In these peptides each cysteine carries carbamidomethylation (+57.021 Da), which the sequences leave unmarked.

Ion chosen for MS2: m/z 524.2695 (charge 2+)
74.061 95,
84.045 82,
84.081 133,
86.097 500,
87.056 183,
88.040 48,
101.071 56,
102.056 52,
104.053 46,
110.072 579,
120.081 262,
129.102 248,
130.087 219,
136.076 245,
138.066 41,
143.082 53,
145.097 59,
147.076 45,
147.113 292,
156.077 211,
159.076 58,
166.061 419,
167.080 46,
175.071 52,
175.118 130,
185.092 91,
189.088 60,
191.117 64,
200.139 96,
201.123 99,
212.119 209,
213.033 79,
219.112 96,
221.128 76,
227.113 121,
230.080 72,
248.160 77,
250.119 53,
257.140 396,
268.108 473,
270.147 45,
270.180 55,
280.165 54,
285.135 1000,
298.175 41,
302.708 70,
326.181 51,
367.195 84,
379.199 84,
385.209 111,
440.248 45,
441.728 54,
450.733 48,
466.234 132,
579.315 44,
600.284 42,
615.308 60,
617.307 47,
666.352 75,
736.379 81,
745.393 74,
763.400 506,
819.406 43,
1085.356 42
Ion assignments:
* 147.113 = y1
* 248.160 = y2
* 379.199 = y3
* 466.234 = y4
* 579.315 = y5
* 666.352 = y6
* 763.400 = y7
* 450.733 = y8(2+)
* 285.135 = b2
* 129.102 = y1-H2O
* 130.087 = y1-NH3
* 745.393 = y7-H2O
* 441.728 = y8-H2O(2+)
* 257.140 = a2
* 167.080 = internal-PS-H2O
* 185.092 = internal-PS
* 201.123 = internal-SL
* 280.165 = internal-PSL-H2O
* 298.175 = internal-PSL
* 385.209 = internal-PSLS
* 74.061 = imm. T
* 84.081 = imm. K-NH3
* 86.097 = imm. L/I
* 104.053 = imm. M
* 110.072 = imm. H
* 120.081 = imm. F
Proposed peptide: FHPSLSMTK (confidence 99%)
Modified residues: none; Molecular formula: C47H74N12O13S; Share of listed intensity explained: 58%; Cleavages seen: 8 of 8; Protein: 26S rRNA (cytosine-C(5))-methyltransferase nsun-1 (nsun-1, Q9TYV5); Location: 481-489; Species: Caenorhabditis elegans; Measured neutral mass: 1046.524 Da

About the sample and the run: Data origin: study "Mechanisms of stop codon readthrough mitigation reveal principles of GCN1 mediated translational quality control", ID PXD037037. The study covers Caenorhabditis elegans and Homo sapiens. Peptides were generated by digestion with trypsin. Instrument: Q Exactive HF, HCD.